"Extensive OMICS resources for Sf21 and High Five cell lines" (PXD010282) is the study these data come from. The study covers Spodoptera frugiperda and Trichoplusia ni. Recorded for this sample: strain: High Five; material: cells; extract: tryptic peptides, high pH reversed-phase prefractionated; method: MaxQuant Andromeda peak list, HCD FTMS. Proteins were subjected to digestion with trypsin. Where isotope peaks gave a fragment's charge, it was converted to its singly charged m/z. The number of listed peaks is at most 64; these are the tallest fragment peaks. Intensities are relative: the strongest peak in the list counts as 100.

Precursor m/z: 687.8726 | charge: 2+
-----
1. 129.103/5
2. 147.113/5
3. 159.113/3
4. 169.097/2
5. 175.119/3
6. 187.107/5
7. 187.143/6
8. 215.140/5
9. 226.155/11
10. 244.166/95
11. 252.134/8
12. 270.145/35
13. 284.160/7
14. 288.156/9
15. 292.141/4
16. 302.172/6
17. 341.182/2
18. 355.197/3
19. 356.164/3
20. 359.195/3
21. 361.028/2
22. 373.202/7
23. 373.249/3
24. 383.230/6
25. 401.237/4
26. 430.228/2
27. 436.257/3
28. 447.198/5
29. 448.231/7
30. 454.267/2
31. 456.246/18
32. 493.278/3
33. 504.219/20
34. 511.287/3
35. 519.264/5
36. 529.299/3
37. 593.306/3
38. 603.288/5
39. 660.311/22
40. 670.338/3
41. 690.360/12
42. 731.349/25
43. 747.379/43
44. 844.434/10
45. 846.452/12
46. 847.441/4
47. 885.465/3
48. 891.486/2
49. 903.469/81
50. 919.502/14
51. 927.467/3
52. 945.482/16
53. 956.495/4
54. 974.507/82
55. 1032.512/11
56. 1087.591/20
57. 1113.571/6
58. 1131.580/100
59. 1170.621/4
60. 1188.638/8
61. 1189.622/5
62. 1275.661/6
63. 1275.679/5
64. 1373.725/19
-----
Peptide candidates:
- VSTLAGVGPHPDPK: 0.99
Modified residues: none
Theoretical neutral mass: 1373.7303 Da
Mass error: +0.2 ppm
Intensity explained: 76%
Bonds covered: 13 of 13
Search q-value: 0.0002
Measured neutral mass: 1373.731 Da
Stretches of unproven order: none
Peak labels: y1 at 147.11, y2 at 244.17, y3 at 359.20, y4 at 456.25, y5 at 593.31, y6 at 690.36, y7 at 747.38, y8 at 846.45, y9 at 903.47, y10 at 974.51, y11 at 1087.59, y12 at 1188.64, y13 at 1275.66, b2 at 187.11, b3 at 288.16, b4 at 401.24, b6 at 529.30, b10 at 919.50, b12 at 1131.58, y1-H2O at 129.10, y2-H2O at 226.16, y3-H2O at 341.18, y9-H2O at 885.47, y10-H2O at 956.50, y12-H2O at 1170.62, b2-H2O at 169.10, b3-H2O at 270.15, b4-H2O at 383.23, b5-H2O at 454.27, b6-H2O at 511.29, b12-H2O at 1113.57, a2 at 159.11, int TL-CO at 187.14, int TL at 215.14, int STL-H2O at 284.16, int GPH at 292.14, int STL at 302.17, int PHPD at 447.20